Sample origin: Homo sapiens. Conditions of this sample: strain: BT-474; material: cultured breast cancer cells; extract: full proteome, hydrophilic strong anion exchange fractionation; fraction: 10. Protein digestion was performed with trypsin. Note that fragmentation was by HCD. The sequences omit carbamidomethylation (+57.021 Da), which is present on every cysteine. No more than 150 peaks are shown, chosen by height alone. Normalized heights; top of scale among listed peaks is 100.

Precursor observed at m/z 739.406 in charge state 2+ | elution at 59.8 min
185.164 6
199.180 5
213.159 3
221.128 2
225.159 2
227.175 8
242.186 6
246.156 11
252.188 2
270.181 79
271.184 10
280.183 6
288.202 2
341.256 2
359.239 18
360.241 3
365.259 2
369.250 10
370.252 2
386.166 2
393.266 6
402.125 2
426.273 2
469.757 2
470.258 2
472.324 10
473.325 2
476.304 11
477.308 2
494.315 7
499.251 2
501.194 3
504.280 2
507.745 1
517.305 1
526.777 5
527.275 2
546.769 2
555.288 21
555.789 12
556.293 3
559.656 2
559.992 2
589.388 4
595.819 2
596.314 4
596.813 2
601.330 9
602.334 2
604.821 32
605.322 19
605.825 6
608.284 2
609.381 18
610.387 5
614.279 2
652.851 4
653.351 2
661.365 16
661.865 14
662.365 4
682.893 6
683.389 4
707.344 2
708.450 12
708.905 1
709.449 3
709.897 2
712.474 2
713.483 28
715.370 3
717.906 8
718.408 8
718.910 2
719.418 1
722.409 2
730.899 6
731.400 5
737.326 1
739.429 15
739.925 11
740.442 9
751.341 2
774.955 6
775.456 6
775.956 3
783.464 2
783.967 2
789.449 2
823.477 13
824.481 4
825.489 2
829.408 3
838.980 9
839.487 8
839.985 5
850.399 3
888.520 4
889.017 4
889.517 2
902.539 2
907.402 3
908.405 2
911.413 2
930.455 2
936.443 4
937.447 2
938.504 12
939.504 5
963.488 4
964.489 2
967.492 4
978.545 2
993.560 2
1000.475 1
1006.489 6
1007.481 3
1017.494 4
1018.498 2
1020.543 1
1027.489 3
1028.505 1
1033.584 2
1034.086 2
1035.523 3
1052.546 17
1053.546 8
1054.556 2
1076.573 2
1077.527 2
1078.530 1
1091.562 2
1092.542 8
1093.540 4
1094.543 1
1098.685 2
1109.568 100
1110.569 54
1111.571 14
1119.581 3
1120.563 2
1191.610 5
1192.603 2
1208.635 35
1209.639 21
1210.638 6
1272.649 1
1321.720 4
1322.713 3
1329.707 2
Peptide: (+43.01)-LLVGNDDVHIIAR, 99%
Calculated monoisotopic mass: 1476.8049 Da
Cleavages seen: 11 of 12
Protein match: E3 ubiquitin-protein ligase HUWE1 (HUWE1, Q7Z6Z7)
Residues: 2606-2618
Order not fixed by the main ion series: A12-R13
Marked peaks: internal LV-CO at 185.164; internal II-CO at 199.180; internal LV at 213.159; internal II at 227.175; a2 at 242.186; y2 at 246.156; b2 at 270.181; b2+i at 271.184; a3 at 341.256; y3 at 359.239; y3+i at 360.241; b3 at 369.250; b3+i at 370.252; internal VGND at 386.166; internal GNDD at 402.125; b4 at 426.273; y8^2 at 469.757; y8^2+i at 470.258; y4 at 472.324; y4+i at 473.325; y9^2 at 526.777; y9^2+i at 527.275; y10-NH3^2 at 546.769; y10^2 at 555.288; y10^2+i at 555.789; y10^2+2i at 556.293; y11-H2O^2 at 595.819; y11-NH3^2 at 596.314; y11-NH3^2+i at 596.813; y11^2 at 604.821; y11^2+i at 605.322; y11^2+2i at 605.825; y5 at 609.381; y5+i at 610.387; y12-NH3^2 at 652.851; y12-NH3^2+i at 653.351; y12^2 at 661.365; y12^2+i at 661.865; y12^2+2i at 662.365; y6 at 708.450; y6+i at 709.449; precursor-NH3^2 at 730.899; precursor-NH3^2+i at 731.400; y7 at 823.477; y7+i at 824.481; y7+2i at 825.489; y8 at 938.504; y8+i at 939.504; b9 at 1006.489; y9-NH3 at 1035.523; y9 at 1052.546; y9+i at 1053.546; y9+2i at 1054.556; y10-H2O at 1091.562; y10-NH3 at 1092.542; y10-NH3+i at 1093.540; y10-NH3+2i at 1094.543; y10 at 1109.568; y10+i at 1110.569; y10+2i at 1111.571; b10 at 1119.581; y11-NH3 at 1191.610; y11-NH3+i at 1192.603; y11 at 1208.635; y11+i at 1209.639; y11+2i at 1210.638; y12 at 1321.720; y12+i at 1322.713